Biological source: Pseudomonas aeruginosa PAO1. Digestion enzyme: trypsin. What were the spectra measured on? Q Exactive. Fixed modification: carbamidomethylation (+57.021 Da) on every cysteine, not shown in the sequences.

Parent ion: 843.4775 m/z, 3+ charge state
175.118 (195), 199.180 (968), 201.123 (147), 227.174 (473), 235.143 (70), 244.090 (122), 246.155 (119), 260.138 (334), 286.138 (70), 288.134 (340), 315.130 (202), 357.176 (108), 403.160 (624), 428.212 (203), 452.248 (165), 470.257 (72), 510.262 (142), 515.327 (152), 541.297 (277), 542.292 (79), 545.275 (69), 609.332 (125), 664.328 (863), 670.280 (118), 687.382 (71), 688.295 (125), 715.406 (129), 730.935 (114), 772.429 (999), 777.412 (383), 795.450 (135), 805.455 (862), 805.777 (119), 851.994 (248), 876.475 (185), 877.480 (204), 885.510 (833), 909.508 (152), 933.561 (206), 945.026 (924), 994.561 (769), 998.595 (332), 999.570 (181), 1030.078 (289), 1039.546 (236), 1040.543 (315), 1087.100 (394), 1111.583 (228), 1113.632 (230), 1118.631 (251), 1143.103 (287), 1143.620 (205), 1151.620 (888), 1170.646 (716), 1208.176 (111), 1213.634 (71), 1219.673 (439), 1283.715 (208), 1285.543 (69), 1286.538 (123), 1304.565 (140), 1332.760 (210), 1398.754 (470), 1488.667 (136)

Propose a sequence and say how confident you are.
IIENAVADLEKITGQKPVVTYAR [99%]

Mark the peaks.
175.118  y1
199.180  a2
201.123  int. VT
227.174  b2
244.090  int. EN
246.155  y2
286.138  int. VAD
315.130  int. ENA
357.176  int. IEN
428.212  int. IENA
452.248  b4-H2O
470.257  b4
510.262  y4
541.297  b5
609.332  y5
730.935  y13++
795.450  y14++
805.455  y7
805.777  y22+++
851.994  y15++
909.508  y16++
945.026  y17++
994.561  y18++
1030.078  y19++
1087.100  y20++
1118.631  y10
1143.103  y21-NH3++
1151.620  y21++
1208.176  y22++
1219.673  y11
1332.760  y12
Probable co-eluting peptide: GDQSEWERDISLAYVIPDGTFK, charge 3, m/z 842.74; its peaks: y6 664.328, y7 777.412, y8 876.475, y9 1039.546